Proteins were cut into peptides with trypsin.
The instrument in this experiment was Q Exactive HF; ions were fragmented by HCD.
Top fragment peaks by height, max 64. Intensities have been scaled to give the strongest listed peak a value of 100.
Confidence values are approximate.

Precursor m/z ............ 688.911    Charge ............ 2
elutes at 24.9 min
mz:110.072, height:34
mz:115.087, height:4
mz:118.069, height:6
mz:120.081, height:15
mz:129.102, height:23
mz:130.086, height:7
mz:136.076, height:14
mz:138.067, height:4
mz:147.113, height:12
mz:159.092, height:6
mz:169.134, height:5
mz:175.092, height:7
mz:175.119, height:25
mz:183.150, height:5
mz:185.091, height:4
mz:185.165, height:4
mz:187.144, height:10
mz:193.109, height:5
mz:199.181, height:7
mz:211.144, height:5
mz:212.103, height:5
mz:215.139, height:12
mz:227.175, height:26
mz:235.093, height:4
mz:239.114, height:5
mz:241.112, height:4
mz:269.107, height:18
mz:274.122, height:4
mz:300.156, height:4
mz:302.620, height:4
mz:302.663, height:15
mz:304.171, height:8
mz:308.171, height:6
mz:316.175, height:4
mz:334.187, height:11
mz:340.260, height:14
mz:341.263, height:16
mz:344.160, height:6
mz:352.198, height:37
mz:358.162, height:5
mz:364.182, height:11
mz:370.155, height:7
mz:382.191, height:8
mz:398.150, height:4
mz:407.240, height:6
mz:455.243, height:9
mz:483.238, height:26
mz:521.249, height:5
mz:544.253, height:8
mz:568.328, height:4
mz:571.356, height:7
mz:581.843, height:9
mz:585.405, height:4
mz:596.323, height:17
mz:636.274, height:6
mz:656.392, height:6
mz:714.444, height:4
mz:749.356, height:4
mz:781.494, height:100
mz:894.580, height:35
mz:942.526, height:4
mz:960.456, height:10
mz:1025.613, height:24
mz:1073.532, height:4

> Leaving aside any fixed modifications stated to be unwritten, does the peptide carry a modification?
No, nothing to report.

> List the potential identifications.
LTHMLPLPSVLR, 99%

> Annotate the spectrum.
110.072	immonium H
175.119	y1
183.150	int(LP-CO)
185.091	int(PS)
187.144	a2
211.144	int(LP)
215.139	b2
239.114	int(TH)
241.112	int(HM-CO)
269.107	int(HM)
334.187	b3-H2O
352.198	b3
370.155	int(THM)
382.191	int(HML)
455.243	a4
483.238	b4
568.328	a5
571.356	y5
581.843	y10(2+)
596.323	b5
781.494	y7
894.580	y8
1025.613	y9

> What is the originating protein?
Pyrophosphate--fructose 6-phosphate 1-phosphotransferase subunit beta (LOC100846583, I1GZB7), residues 33 to 44.

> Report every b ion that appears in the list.
b2, b3, b4 and b5.

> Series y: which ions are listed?
y1, y5, y7, y8, y9 and y10.